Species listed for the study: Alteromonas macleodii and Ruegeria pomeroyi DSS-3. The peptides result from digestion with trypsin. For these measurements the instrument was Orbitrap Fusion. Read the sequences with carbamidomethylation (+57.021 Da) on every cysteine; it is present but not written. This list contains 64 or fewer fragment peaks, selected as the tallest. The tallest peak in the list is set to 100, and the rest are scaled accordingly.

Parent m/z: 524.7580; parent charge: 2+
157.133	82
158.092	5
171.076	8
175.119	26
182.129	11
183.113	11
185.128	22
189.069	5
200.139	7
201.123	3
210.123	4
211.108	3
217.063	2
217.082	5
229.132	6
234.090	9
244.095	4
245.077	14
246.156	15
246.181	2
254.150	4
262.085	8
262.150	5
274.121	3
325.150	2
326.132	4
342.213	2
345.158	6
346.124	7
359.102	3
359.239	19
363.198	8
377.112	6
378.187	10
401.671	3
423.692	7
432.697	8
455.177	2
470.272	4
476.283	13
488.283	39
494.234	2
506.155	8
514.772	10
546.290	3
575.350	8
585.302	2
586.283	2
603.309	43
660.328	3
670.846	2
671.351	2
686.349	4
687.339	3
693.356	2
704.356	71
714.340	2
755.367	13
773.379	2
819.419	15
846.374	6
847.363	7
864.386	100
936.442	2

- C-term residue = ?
  Arginine, written R.

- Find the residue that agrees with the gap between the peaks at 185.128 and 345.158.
  Spacing 160.030 -> cysteine (C) with carbamidomethylation, residue mass 160.031.

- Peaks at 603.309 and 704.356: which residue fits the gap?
  The interval measures 101.047 and matches threonine (T), residue mass 101.048.

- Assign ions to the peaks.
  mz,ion
175.119,y1
246.156,y2
359.239,y3
488.283,y4
603.309,y5
704.356,y6
864.386,y7
432.697,y7 2+
185.128,b2
345.158,b3
158.092,y1-NH3
229.132,y2-NH3
342.213,y3-NH3
470.272,y4-H2O
585.302,y5-H2O
586.283,y5-NH3
686.349,y6-H2O
846.374,y7-H2O
847.363,y7-NH3
423.692,y7-H2O 2+
157.133,a2
217.082,int TD
234.090,int CT-CO
245.077,int DE
262.085,int CT
274.121,int LC
346.124,int TDE
359.102,int CTD-H2O
377.112,int CTD
506.155,int CTDE

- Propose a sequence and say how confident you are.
    ALCTDEIAR - 0.99
Likely co-fragmented peptide: QVDEVLTSR/2 at m/z 523.78, with y2 262.150, y3 363.198, y4 476.283, y5 575.350, y7 819.419